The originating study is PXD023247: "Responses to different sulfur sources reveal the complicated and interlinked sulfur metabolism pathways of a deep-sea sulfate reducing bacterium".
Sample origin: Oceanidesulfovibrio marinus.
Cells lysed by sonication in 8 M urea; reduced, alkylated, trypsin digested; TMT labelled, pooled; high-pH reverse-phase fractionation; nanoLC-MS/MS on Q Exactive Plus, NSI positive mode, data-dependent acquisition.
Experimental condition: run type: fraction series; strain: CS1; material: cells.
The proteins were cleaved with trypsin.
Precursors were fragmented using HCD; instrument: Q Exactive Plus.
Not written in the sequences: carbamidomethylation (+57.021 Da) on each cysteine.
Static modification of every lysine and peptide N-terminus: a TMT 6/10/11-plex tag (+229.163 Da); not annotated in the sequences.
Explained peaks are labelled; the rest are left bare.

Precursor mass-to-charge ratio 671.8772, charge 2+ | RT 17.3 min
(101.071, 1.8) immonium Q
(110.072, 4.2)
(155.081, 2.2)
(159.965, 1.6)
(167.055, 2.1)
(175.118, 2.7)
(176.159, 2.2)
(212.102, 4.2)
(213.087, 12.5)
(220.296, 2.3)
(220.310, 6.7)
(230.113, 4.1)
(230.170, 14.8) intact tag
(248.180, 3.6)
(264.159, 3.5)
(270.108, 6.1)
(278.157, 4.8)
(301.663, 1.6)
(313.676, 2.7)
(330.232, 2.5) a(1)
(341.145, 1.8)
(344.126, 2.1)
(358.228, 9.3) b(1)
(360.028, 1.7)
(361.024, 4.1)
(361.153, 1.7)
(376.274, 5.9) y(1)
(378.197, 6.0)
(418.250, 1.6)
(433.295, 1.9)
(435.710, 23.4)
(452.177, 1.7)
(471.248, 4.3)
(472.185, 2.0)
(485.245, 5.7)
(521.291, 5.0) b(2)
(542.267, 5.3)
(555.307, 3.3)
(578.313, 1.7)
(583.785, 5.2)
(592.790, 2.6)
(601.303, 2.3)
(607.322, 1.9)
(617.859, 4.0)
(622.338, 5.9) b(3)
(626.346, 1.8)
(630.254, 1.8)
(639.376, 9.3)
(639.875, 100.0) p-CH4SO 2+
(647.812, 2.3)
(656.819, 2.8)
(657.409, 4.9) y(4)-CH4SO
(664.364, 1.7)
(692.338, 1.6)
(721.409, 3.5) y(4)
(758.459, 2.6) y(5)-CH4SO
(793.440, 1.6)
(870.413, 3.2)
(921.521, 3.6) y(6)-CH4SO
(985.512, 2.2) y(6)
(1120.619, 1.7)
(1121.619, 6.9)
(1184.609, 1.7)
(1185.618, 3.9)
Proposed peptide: QYTPTM(ox)K
Posterior probability: 90%
Alternative assignments: none in contention
Monoisotopic mass: 1341.7368 Da
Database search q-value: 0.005